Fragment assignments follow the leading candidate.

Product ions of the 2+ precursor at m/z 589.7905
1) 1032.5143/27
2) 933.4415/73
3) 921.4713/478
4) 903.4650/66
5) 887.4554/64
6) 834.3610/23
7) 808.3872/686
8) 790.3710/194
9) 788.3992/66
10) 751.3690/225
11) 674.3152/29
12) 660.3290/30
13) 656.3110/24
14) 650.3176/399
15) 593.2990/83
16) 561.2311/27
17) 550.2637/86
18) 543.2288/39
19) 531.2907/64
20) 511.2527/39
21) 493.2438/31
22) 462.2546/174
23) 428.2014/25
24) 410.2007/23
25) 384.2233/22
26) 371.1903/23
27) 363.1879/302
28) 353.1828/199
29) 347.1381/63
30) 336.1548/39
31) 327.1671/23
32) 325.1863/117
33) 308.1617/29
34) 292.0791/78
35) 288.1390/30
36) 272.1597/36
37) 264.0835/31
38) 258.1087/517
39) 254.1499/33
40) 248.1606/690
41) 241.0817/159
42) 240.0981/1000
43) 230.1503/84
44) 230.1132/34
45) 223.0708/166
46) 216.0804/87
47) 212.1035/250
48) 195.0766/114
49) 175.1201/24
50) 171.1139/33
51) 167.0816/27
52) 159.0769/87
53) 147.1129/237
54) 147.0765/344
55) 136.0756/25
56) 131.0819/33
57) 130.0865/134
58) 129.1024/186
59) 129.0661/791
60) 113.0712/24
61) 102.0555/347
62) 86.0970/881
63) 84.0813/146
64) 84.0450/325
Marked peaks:
147.1129	y1 +K
248.1606	y2 +T
363.1879	y3 +D
462.2546	y4 +V
593.2990	y5 +M
650.3176	y6 +G
751.3690	y7 +T
808.3872	y8 +G
921.4713	y9 +L
258.1087	b2 +EQ
371.1903	b3 +L
129.1024	y1-H2O
130.0865	y1-NH3
230.1503	y2-H2O
790.3710	y8-H2O
903.4650	y9-H2O
240.0981	b2-H2O
241.0817	b2-NH3
353.1828	b3-H2O
410.2007	b4-H2O
511.2527	b5-H2O
102.0555	a1
230.1132	a2
131.0819	GT-CO internal
159.0769	GT internal
171.1139	LG internal
254.1499	LGT-H2O internal
272.1597	LGT internal
288.1390	GMV internal
347.1381	GTGM internal
84.0450	immonium E-H2O
84.0813	immonium K-NH3
86.0970	immonium L/I
Call: EQLGTGMVDTK
Conf.: 0.99
Could also be: none
Modified residues: none
Molecular formula: C48H83N13O19S
Theoretical neutral mass: 1177.5649 Da
Mass error: +1.3 ppm
Share of listed intensity explained: 74%
Cleavages seen: 9 of 10
Observed mass: 1177.566 Da
Order taken from the database: E1-Q2

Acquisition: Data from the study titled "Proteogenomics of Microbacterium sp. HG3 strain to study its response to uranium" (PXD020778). The sample comes from Microbacterium sp. Sample conditions: strain: HG3. Digestion was done with trypsin. Tandem mass spectra were obtained on Q Exactive HF.